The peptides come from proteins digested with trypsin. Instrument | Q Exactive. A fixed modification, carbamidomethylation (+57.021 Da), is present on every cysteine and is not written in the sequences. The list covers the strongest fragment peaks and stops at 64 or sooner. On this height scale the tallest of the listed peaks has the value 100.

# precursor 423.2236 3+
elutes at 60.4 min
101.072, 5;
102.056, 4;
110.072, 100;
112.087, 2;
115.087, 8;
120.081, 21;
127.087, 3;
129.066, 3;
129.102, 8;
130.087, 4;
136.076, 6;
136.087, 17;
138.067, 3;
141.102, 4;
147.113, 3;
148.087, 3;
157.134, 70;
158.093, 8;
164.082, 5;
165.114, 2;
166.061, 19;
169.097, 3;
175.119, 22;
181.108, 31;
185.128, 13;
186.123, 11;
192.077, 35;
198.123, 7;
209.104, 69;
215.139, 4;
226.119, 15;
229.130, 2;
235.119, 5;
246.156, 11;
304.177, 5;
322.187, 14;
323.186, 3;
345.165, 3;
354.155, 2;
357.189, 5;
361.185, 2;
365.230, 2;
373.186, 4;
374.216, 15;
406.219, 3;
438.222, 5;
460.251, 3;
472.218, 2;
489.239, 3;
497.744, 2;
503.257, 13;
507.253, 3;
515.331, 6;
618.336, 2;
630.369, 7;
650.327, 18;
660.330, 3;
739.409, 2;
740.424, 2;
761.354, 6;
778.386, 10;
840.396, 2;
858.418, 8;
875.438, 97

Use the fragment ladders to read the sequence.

The neutral mass of the precursor (m/z 423.2236, 3+) is 1266.649 Da.

y series, read from the C-terminus, beginning at water plus a proton (19.018):
y1 175.119: +156.101 = R
y2 246.156: +71.037 = A
y3 374.216: +128.060 = Q
y4 503.257: +129.041 = E
y5 650.327: +147.070 = F
y6 778.386: +128.059 = Q
y7 875.438: +97.052 = P
Delta mass, final y ion to intact peptide (MH+): 392.22 = unidentified residues

b series (read from the N-terminus; start 1.007, a proton):
b2 185.128: +184.121 = a gap, perhaps A + L/I
b ion 618.336: +433.208 = unidentified residues

Across the two ladders, b 185.128 to the complement of y 875.438: 208.10 = a gap, perhaps A + H

So far the sequence reads [184.121][208.10]PQFEQAR, with masses in place of the unread parts.

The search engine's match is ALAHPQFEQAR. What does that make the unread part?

AL weighs 184.121, for the gap of 184.121.
AH weighs 208.096, for the gap of 208.10.
Its calculated mass is 1266.647 Da, and the precursor gives 1266.649.

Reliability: 0.99
Matched peaks: imm Q (101.072), imm E (102.056), imm H (110.072), imm R-17 (112.087), imm F (120.081), a(2) (157.134), y(1)-17 (158.093), y(1) (175.119), int. AH-28 (181.108), b(2) (185.128), int. PQ-28 (198.123), int. AH (209.104), int. PQ (226.119), y(2)-17 (229.130), int. HP (235.119), y(2) (246.156), int. LAH (322.187), y(3)-17 (357.189), int. PQF (373.186), y(3) (374.216), y(7)(2+) (438.222), y(8)-18(2+) (497.744), y(4) (503.257), b(6) (618.336), y(5) (650.327), y(6)-17 (761.354), y(6) (778.386), y(7)-17 (858.418), y(7) (875.438)